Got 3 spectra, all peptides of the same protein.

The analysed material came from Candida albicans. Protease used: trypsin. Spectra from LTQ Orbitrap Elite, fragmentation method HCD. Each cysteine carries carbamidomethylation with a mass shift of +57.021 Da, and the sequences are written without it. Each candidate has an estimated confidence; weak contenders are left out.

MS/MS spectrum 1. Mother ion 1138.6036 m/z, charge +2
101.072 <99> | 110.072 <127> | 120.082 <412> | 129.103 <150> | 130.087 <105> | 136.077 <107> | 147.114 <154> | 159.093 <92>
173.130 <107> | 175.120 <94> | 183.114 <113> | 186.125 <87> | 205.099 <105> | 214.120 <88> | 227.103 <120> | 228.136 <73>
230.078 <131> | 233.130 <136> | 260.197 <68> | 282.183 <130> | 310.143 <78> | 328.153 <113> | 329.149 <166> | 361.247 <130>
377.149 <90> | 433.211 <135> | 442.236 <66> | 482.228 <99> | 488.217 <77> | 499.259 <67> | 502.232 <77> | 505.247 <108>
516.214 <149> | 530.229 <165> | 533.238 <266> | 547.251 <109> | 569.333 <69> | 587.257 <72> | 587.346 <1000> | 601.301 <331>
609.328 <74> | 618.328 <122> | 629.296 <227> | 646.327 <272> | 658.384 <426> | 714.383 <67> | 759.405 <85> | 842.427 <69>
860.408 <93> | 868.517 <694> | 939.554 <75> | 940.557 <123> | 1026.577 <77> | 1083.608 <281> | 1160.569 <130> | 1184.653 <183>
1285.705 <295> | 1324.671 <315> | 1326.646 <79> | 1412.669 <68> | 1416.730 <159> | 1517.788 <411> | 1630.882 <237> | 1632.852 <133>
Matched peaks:
587.346 → y5
868.517 → y8
658.384 → y6
120.082 → Imm-F
1517.788 → y15
1285.705 → y13
1083.608 → y11
646.327 → b6
1630.882 → y16
629.296 → b6-17
1184.653 → y12
329.149 → internal DNV
530.229 → b5-17
1416.730 → y14
147.114 → y1
129.103 → y1-18
433.211 → b4
230.078 → internal DN
361.247 → y3
282.183 → internal API
618.328 → a6
227.103 → internal PE
328.153 → internal PET
547.251 → b5
205.099 → internal GF
130.087 → y1-17
377.149 → internal FDN
214.120 → internal NV
186.125 → internal NV-28
759.405 → b7
310.143 → internal PET-18
1026.577 → y10
939.554 → y9
609.328 → internal PIAPET
569.333 → y5-18
260.197 → y2
Sequences that fit:
1. IGFDNVITMTTGSAPIAPETIK	near certain

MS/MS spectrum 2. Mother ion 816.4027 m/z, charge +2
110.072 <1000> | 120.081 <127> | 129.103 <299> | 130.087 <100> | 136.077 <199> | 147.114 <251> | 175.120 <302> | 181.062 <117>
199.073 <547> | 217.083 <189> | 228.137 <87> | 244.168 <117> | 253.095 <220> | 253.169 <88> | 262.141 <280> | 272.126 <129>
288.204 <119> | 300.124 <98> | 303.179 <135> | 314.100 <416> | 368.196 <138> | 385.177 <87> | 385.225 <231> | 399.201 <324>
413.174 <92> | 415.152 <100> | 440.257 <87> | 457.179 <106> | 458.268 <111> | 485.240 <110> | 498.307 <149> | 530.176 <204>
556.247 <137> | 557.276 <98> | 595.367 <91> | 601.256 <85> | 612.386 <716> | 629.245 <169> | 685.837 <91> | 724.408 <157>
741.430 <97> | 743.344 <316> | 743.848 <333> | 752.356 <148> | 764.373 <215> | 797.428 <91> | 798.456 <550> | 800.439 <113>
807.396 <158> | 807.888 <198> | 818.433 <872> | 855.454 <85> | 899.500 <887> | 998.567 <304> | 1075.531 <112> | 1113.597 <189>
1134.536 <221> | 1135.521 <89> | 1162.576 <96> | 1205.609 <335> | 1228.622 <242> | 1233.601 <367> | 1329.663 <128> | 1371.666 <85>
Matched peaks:
110.072 → Imm-H
1233.601 → b11
1205.609 → a11
743.848 → b13^2+ iso1
399.201 → y3
743.344 → b13^2+
129.103 → y1-18
262.141 → y2
147.114 → y1
385.225 → b3
136.077 → Imm-Y
807.888 → p-17^2+
807.396 → p-18^2+
724.408 → b6
498.307 → b4
368.196 → b3-17
1075.531 → b9
130.087 → y1-17
557.276 → y5
1162.576 → b10
685.837 → b12^2+
595.367 → b5
253.169 → b2-17
855.454 → b7
Sequences that fit:
1. IRDIPEMGYSAHDK	near certain

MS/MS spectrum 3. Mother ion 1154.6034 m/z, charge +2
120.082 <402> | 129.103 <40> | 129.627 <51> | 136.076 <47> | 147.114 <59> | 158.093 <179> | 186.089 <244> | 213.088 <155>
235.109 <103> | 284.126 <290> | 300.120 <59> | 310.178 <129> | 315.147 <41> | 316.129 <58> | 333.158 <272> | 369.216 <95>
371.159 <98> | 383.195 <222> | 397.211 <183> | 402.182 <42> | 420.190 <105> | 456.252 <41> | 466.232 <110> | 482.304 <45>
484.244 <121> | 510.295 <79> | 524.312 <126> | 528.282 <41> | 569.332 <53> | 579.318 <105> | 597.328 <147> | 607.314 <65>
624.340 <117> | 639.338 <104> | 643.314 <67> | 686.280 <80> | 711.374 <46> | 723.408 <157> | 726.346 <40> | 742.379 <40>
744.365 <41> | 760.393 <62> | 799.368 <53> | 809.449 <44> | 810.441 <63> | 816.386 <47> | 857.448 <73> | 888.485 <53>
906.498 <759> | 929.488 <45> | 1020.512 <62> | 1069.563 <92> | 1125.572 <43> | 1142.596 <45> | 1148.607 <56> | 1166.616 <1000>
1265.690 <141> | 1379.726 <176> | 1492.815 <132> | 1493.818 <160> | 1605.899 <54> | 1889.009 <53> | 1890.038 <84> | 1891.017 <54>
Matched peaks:
1166.616 → y10
906.498 → y8
120.082 → Imm-F
284.126 → internal PDA
333.158 → b3
186.089 → b2
383.195 → internal PGLD
397.211 → internal PDAL
158.093 → a2
1379.726 → y12
1493.818 → y13 iso1
213.088 → internal PD
597.328 → internal PGLDTL
1265.690 → y11
1492.815 → y13
310.178 → y2
524.312 → y4
484.244 → internal PGLDT
624.340 → y11-18^2+
420.190 → b4
639.338 → y5
235.109 → internal FS
371.159 → internal SPDA
1069.563 → y9
686.280 → b7-17
510.295 → internal PDALL
643.314 → internal PYPGLD
300.120 → internal SPD
147.114 → y1
316.129 → b3-17
1148.607 → y10-18
1605.899 → y14
1889.009 → y17
888.485 → y8-18
799.368 → b8-17
816.386 → b8
136.076 → Imm-Y
1142.596 → b11
809.449 → y7
1125.572 → b11-17
402.182 → b4-18
528.282 → internal PYPGL
315.147 → b3-18
129.103 → y1-18
Sequences that fit:
1. NAFSPDALLNVPYPGLDTLYK	near certain

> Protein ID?
Medium-chain fatty acid-CoA ligase (FAA21, A0A1D8PJI7).

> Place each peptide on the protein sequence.
NAFSPDALLNVPYPGLDTLYK (47-67), IGFDNVITMTTGSAPIAPETIK (429-450), IRDIPEMGYSAHDK (497-510).

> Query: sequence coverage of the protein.
Of the 718 residues in the protein, the peptides cover 57, or 8%.